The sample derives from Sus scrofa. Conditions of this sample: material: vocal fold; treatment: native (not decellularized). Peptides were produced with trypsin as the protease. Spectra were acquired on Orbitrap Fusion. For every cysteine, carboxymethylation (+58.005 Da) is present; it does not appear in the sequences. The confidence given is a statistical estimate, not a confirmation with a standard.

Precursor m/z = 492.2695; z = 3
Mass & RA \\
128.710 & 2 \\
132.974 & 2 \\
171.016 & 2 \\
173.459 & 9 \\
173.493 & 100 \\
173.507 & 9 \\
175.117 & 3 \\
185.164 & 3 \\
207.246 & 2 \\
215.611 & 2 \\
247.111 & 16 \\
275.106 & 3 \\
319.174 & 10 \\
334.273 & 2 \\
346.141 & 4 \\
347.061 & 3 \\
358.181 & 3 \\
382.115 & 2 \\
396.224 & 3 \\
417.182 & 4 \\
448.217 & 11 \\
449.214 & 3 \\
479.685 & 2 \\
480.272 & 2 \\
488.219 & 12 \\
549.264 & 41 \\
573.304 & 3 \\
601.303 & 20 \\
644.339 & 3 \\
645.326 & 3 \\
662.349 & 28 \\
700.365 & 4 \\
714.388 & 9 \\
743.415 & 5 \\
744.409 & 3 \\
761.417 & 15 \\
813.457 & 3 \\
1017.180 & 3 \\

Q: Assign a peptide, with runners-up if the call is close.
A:
  CLAAALIVLTESGR, 0.99

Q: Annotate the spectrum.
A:
  175.117 y1
  247.111 a2
  275.106 b2
  319.174 y3
  346.141 b3
  417.182 b4
  448.217 y4
  488.219 b5
  549.264 y5
  573.304 a6
  601.303 b6
  644.339 y6-H2O
  645.326 y6-NH3
  662.349 y6
  714.388 b7
  761.417 y7
  813.457 b8

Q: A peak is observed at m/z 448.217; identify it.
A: The ion y4 gives the peak at m/z 448.217; it corresponds to the last 4 residues (ESGR), charge 1+.